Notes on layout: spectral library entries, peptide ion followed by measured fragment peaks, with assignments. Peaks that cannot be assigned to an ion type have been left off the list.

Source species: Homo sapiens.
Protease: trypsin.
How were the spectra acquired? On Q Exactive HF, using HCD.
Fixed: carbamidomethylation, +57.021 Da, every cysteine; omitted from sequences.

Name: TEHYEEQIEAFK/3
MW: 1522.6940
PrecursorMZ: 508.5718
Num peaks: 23
110.071 44 immonium H
120.081 73 immonium F
129.102 70 y1-H2O
130.086 43 y1-NH3
136.076 100 immonium Y
147.113 80 y1
201.087 16 int(EA)
243.134 20 int(IE)
249.098 13 int(EH-H2O)
267.110 22 int(EH)
294.181 80 y2
314.172 13 int(IEA)
350.147 13 b3-H2O
365.218 62 y3
368.155 88 b3
476.249 49 y4-H2O
494.260 91 y4
531.218 38 b4
607.349 45 y5
660.259 58 b5
718.376 16 y6-NH3
789.302 36 b6
917.358 16 b7
Conf.: confident